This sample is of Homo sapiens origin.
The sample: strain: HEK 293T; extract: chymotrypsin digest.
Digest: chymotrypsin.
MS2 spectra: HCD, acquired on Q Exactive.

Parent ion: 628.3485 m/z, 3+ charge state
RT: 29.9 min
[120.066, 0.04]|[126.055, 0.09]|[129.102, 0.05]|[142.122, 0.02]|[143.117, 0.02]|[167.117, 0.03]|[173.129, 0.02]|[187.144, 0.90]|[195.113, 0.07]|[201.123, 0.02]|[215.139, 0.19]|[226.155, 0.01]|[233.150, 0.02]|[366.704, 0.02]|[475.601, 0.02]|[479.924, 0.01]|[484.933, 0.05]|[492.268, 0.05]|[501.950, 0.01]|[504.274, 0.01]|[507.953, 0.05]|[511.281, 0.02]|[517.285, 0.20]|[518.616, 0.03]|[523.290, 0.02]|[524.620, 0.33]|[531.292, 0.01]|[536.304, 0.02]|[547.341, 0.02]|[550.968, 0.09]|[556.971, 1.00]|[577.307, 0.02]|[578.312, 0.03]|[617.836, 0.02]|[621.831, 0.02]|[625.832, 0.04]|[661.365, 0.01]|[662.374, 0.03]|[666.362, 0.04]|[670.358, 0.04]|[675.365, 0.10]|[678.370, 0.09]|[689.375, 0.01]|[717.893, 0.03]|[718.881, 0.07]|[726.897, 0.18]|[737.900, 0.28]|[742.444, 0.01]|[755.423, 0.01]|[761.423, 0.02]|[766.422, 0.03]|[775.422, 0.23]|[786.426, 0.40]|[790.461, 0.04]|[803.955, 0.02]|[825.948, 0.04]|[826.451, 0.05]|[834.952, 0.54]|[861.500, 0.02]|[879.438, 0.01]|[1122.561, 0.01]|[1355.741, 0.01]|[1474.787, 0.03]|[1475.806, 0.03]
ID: TIPPPKEQMAKDKVSLT
Est. probability: 99%
Mods: none
Molecular formula: C83H143N21O26S
Calculated monoisotopic mass: 1882.0234 Da
Matched intensity: 68%
Cleavages seen: 10 of 16
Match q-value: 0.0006
Precursor neutral mass: 1882.024 Da
Cleavage: one end was not made by the enzyme
Matched peaks:
| m/z | ion |
|---|---|
| 556.971 | y15+++ |
| 187.144 | a2 |
| 834.952 | y15++ |
| 786.426 | y14++ |
| 524.620 | y14+++ |
| 737.900 | y13++ |
| 215.139 | b2 |
| 195.113 | internal PP |
| 826.451 | b15++ 13C |
| 825.948 | b15++ |
| 120.066 | y1 |
| 790.461 | y7 |
| 167.117 | internal PP-CO |
| 662.374 | y6 |
| 1474.787 | y13 |
| 201.123 | internal SL |
| 547.341 | y5 |
| 233.150 | y2 |
| 173.129 | internal SL-CO |
| 861.500 | y8 |
| 689.375 | y12++ |
| 226.155 | internal PK |